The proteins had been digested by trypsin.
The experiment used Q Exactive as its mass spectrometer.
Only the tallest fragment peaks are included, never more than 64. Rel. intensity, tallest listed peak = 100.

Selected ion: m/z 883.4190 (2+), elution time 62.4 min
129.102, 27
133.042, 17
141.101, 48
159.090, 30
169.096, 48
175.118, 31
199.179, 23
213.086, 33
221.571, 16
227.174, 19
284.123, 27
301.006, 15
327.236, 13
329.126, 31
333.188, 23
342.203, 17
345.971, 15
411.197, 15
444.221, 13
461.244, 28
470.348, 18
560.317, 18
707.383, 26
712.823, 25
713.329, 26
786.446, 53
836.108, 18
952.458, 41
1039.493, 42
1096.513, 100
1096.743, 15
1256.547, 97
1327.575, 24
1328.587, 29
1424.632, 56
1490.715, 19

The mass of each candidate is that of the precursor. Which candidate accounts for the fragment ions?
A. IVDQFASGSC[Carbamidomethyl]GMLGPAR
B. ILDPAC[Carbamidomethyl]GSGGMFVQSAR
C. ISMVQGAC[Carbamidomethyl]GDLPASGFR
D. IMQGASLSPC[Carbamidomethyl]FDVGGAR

Best fit: B

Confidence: 99%
Peak identities:
imm. C(cam): 133.042
int. PA-CO: 141.101
int. PA: 169.096
y1: 175.118
a2: 199.179
int. DP: 213.086
b2: 227.174
int. DPA: 284.123
int. PAC[Carbamidomethyl]: 329.126
y3: 333.188
b3: 342.203
y4-NH3: 444.221
y4: 461.244
y5: 560.317
y6: 707.383
y14++: 712.823
y14++ M+1: 713.329
y9: 952.458
y10: 1039.493
y11: 1096.513
y12: 1256.547
y13: 1327.575
y13 M+1: 1328.587
y14: 1424.632